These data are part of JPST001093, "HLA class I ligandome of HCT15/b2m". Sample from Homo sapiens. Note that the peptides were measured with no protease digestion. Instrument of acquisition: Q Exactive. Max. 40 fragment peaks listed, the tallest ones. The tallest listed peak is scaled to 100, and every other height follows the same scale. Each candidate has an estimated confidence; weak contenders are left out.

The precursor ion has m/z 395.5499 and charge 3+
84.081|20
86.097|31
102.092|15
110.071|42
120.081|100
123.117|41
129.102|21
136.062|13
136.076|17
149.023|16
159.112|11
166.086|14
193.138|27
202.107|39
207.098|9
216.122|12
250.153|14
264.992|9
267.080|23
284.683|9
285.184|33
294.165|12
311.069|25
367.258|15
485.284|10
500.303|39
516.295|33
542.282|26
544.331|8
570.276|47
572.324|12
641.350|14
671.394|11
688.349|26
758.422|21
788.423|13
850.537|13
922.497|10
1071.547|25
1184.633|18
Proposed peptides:
1) HRFEVPRML | 99%
Mods: none
Chemical formula: C53H85N17O12S
Monoisotopic mass: 1183.6284 Da
Precursor mass error: -0.5 ppm
Share of listed intensity explained: 36%
Backbone bonds with an ion: 4 of 8
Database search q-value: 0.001
Protein's organism: Homo sapiens
Order not shown by the fragments: H1-R2, F3-E4, P6-R7, M8-L9
Assignments: Imm-L/I 86.097; Imm-H 110.071; Imm-F 120.081; b2 294.165; y4 516.295; a4 542.282; b4 570.276; b7 922.497; p 1184.633